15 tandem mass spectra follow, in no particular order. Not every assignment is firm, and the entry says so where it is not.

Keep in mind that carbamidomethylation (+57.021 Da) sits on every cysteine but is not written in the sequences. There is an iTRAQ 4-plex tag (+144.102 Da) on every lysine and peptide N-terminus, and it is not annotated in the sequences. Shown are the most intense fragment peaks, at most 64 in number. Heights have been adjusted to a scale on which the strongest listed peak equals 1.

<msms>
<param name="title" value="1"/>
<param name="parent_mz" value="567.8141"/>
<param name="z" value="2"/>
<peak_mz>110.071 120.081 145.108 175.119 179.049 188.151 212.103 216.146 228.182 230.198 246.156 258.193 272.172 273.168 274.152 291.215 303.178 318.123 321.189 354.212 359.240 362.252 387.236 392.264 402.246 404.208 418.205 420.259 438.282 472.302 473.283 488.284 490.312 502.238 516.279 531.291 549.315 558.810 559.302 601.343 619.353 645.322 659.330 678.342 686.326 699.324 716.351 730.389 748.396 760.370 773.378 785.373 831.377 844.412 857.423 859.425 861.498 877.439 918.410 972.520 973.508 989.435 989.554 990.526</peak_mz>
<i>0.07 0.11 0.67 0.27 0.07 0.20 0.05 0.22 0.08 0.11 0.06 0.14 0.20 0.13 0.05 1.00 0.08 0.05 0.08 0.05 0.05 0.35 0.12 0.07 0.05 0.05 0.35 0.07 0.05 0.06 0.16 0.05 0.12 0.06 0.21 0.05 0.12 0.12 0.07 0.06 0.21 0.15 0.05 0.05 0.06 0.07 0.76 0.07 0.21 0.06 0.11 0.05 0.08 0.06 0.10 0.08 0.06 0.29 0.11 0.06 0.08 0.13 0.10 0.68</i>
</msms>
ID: LEEEQAK
Confidence in the match: 95%
Error: -3.1 ppm
Explained intensity: 46%
Ion assignments: 145.108 [intact tag], 230.198 [a1], 258.193 [b1], 291.215 [y1], 359.240 [a2], 362.252 [y2], 387.236 [b2], 472.302 [y3-H2O], 473.283 [y3-NH3], 488.284 [a3], 490.312 [y3], 516.279 [b3], 558.810 [prec-H2O^2+], 559.302 [prec-NH3^2+], 601.343 [y4-H2O], 619.353 [y4], 645.322 [b4], 730.389 [y5-H2O], 748.396 [y5], 773.378 [b5], 844.412 [b6], 859.425 [y6-H2O], 877.439 [y6]

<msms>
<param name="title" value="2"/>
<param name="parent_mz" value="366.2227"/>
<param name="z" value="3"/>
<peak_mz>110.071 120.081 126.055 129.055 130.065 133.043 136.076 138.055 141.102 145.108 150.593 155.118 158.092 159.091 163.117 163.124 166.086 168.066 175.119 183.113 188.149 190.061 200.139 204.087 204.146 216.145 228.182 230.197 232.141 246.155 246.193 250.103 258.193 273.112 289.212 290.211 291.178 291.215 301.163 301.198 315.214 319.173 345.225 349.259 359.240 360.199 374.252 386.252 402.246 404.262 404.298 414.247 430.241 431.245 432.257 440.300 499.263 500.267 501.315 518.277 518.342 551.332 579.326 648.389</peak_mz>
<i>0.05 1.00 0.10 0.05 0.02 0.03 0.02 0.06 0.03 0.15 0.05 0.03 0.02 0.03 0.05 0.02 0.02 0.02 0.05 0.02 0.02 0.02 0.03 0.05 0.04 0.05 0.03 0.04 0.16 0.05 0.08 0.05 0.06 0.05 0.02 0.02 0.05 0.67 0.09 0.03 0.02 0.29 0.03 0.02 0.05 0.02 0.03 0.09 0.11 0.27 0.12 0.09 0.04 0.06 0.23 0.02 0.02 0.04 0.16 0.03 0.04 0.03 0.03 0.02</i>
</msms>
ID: SSLFNIK
Confidence in the match: 85%
Alternative assignments: another sequence or form, 15%
Error: -6.3 ppm
Explained intensity: 65%
Ion assignments: 120.081 [imm F], 145.108 [intact tag], 204.146 [a1], 232.141 [b1], 291.178 [a2], 291.215 [y1], 301.163 [b2-H2O], 319.173 [b2], 404.262 [a3], 404.298 [y2], 414.247 [b3-H2O], 432.257 [b3], 501.315 [y3-NH3], 518.342 [y3], 551.332 [a4], 579.326 [b4], 648.389 [y4-NH3]

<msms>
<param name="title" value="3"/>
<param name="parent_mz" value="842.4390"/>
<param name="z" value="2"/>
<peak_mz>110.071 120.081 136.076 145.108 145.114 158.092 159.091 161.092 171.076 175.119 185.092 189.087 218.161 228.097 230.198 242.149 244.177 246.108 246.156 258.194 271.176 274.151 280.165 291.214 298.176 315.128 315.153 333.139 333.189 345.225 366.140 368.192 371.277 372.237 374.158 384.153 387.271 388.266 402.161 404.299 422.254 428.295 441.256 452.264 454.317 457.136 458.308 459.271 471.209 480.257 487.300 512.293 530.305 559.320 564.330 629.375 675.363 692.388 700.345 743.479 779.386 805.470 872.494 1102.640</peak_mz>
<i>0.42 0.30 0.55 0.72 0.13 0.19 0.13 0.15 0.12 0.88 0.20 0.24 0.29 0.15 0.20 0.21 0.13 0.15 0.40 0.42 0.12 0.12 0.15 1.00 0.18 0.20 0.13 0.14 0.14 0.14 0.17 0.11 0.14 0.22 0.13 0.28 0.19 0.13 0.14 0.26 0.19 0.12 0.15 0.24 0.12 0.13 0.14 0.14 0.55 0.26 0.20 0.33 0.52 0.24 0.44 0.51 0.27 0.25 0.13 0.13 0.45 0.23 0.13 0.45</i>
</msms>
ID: TSFYGFTVNTMK
Confidence in the match: 50%
Alternative assignments: another sequence or form, 50%
Ion assignments: 120.081 [imm F], 136.076 [imm Y], 145.108 [intact tag], 218.161 [a1], 246.156 [b1], 291.214 [y1], 333.189 [b2], 422.254 [y2], 452.264 [a3], 480.257 [b3], 700.345 [b5]

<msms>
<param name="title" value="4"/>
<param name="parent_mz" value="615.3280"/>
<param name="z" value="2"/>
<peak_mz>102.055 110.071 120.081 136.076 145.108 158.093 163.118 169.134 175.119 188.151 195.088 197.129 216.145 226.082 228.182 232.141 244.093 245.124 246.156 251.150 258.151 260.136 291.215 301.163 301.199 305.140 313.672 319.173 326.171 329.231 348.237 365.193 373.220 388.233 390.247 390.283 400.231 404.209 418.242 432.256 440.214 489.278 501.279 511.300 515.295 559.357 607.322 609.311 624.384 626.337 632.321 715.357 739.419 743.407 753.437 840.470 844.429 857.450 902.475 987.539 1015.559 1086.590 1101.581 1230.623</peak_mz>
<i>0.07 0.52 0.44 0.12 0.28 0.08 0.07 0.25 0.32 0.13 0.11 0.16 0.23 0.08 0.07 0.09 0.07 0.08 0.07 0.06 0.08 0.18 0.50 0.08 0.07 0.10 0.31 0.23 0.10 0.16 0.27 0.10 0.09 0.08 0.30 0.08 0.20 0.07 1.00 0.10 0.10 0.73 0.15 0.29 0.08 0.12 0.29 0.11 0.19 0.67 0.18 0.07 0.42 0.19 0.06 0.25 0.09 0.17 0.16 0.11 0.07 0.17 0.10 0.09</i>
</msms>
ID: DFTITCGK
Confidence in the match: 45%
Alternative assignments: another sequence or form, 55%
Ion assignments: 120.081 [imm F], 145.108 [intact tag], 232.141 [a1], 260.136 [b1], 291.215 [y1], 348.237 [y2], 609.311 [y4]

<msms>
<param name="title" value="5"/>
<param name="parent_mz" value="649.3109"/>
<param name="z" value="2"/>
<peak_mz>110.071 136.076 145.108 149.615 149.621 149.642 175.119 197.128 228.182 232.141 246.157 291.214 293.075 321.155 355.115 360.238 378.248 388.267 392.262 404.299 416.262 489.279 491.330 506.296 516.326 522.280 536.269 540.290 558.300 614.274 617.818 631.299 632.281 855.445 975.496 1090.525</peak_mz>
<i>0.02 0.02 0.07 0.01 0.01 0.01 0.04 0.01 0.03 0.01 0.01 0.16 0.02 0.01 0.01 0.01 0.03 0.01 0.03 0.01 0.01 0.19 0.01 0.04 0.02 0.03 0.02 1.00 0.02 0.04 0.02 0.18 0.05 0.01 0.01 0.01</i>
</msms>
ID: no peptide assigned

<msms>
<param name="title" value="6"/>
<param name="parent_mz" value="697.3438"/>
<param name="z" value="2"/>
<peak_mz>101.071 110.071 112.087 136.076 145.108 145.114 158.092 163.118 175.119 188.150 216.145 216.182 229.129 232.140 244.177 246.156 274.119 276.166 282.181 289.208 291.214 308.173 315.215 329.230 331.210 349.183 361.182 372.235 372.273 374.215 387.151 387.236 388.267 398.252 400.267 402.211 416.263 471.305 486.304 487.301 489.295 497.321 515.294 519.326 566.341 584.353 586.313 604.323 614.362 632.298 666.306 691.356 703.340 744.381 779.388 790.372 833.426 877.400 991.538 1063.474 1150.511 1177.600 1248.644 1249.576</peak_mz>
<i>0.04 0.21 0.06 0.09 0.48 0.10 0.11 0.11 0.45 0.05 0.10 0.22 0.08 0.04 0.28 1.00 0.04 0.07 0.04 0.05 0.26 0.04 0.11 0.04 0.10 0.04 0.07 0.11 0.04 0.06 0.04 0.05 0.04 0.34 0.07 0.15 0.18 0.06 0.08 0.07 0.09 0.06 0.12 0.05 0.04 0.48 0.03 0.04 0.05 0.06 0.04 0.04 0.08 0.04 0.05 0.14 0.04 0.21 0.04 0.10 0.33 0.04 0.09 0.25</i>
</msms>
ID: unknown

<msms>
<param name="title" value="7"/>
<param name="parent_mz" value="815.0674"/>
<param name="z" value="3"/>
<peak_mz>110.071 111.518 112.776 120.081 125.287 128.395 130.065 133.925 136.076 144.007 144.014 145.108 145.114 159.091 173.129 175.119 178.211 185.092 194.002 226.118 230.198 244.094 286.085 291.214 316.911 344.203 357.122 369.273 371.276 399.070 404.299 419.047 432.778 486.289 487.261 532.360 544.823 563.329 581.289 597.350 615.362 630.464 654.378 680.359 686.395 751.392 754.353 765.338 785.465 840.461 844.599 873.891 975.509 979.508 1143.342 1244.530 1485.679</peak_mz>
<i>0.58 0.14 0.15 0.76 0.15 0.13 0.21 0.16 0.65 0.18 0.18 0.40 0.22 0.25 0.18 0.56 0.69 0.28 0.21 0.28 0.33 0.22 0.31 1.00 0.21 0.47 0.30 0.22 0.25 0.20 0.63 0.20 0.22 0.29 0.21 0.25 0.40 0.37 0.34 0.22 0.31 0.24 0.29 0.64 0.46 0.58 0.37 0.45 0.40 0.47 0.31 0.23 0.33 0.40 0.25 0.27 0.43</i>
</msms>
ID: none found

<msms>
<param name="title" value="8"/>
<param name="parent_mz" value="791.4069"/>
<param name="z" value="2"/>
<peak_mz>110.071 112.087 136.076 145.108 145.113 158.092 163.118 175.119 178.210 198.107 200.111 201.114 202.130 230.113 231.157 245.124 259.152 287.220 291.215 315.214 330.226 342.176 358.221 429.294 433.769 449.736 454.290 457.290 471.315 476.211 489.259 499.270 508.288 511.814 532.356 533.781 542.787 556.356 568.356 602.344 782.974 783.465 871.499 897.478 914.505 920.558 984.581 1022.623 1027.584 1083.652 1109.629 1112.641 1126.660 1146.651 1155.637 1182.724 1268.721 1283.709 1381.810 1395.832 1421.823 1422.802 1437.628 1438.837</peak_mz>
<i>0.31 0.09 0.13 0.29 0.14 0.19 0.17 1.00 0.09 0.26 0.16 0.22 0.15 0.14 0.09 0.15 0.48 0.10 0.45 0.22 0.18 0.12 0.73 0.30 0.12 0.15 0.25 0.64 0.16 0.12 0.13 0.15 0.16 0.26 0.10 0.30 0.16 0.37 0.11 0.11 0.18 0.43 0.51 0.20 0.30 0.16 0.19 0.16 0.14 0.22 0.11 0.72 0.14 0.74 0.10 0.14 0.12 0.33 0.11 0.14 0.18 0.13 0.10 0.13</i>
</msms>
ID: no reliable match

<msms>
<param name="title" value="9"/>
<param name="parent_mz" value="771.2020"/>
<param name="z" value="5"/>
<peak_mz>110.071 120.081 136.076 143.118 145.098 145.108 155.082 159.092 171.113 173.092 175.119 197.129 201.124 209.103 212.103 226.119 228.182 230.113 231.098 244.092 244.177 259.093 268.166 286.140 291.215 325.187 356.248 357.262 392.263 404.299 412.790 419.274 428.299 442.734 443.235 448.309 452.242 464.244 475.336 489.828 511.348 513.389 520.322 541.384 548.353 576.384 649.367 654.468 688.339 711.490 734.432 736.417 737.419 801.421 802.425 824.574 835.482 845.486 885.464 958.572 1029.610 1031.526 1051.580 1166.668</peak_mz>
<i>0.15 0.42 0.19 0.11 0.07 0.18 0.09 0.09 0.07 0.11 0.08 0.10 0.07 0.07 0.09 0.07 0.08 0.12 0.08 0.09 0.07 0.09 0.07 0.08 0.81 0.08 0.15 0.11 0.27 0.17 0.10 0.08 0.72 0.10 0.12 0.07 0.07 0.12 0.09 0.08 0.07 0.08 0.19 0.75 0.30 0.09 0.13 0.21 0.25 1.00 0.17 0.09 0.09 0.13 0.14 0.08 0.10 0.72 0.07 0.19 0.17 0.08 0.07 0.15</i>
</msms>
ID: no reliable match

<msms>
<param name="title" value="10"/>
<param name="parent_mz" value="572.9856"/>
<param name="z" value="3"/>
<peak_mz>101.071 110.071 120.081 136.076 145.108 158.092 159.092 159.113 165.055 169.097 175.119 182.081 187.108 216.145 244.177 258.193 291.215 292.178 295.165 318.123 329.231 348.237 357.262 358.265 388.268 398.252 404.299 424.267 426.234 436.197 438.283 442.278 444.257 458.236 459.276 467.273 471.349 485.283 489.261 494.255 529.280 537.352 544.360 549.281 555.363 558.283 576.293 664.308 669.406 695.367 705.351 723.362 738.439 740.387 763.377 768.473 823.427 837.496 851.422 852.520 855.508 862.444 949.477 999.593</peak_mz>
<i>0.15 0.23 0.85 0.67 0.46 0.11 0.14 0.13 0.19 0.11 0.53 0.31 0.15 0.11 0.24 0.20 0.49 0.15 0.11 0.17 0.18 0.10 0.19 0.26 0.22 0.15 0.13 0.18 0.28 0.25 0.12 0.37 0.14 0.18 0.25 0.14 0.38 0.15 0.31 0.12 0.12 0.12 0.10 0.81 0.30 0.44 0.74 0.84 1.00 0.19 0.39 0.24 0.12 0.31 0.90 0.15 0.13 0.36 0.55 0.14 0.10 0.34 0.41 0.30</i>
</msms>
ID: no peptide assigned

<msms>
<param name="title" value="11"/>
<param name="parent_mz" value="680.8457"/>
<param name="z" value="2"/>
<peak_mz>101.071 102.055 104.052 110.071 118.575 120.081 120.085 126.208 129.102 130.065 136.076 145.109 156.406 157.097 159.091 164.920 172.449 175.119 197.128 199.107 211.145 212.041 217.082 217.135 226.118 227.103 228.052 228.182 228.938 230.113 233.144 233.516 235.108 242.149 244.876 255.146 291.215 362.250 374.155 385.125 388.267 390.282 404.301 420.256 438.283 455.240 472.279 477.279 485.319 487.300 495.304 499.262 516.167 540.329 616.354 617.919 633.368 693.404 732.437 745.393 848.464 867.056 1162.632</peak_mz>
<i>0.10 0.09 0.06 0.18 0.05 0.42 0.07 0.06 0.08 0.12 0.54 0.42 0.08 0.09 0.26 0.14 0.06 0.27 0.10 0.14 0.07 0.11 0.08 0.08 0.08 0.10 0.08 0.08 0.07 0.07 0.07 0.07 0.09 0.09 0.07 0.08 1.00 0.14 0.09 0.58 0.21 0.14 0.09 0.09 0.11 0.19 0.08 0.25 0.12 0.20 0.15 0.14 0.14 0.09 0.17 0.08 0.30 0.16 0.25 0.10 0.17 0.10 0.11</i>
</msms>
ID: no peptide assigned

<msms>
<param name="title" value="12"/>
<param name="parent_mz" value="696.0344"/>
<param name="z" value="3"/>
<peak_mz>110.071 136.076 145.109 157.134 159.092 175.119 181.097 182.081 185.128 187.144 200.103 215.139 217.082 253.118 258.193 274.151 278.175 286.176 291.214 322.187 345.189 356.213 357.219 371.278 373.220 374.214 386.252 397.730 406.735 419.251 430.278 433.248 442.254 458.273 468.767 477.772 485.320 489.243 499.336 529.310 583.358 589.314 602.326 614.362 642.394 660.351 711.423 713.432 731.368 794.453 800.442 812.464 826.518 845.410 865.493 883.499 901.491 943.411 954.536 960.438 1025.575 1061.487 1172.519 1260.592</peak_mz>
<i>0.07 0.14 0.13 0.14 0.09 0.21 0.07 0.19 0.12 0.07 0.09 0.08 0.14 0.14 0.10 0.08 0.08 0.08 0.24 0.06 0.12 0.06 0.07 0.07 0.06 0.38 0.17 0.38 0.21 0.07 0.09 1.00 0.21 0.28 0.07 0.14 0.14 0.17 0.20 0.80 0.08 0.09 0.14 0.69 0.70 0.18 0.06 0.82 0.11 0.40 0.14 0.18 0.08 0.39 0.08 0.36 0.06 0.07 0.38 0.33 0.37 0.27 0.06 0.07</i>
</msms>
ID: no confident match

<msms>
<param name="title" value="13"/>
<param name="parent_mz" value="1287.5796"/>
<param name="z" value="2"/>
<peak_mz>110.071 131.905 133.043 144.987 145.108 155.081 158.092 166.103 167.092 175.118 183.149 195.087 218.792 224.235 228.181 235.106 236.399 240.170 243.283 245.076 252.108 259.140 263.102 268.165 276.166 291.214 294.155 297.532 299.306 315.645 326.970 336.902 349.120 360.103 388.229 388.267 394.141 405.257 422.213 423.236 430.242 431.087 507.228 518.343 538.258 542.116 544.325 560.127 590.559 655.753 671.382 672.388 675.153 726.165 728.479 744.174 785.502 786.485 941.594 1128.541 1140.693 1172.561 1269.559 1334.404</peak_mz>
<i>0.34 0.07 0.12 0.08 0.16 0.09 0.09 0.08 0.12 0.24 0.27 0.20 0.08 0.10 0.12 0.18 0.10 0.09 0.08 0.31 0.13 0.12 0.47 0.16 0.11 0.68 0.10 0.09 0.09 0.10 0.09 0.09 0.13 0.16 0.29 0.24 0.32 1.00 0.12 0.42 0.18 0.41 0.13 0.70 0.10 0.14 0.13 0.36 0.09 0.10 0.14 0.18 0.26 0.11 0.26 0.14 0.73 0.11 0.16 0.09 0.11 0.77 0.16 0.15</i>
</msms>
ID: no confident match

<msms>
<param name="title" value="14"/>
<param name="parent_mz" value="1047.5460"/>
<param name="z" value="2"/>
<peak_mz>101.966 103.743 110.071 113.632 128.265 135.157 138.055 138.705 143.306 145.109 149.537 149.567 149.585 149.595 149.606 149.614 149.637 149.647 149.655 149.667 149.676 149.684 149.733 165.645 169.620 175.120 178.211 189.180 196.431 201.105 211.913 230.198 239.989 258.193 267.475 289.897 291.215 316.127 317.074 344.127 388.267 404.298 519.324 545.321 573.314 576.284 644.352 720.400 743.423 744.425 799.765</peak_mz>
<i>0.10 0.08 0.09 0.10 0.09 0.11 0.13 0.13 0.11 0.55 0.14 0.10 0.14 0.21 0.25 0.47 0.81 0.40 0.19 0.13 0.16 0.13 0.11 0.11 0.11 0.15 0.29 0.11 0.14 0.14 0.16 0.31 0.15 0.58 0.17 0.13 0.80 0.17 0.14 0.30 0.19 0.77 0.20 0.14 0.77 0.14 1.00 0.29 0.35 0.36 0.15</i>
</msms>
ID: unknown

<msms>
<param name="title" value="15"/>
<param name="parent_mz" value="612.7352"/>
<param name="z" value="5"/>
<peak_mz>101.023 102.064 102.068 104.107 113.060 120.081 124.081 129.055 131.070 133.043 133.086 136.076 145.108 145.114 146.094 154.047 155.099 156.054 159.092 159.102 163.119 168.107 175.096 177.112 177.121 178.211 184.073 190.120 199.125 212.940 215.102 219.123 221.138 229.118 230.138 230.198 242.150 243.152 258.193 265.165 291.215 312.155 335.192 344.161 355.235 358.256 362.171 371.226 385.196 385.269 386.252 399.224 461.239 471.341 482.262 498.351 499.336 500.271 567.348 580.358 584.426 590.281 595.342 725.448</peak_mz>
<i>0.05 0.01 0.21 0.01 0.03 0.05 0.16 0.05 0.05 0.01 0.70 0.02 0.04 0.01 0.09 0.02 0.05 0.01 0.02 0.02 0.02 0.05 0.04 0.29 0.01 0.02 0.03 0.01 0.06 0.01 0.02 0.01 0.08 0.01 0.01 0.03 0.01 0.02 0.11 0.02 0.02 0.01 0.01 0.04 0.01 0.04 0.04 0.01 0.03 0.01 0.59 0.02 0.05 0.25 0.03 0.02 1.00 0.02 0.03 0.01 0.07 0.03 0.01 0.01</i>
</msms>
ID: no reliable match

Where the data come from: The sample was obtained from Mus musculus. Sample details: material: sperm; itraq mix: Cmtm4 knockout and wild type. The protease here was trypsin. What were the spectra measured on? Q Exactive.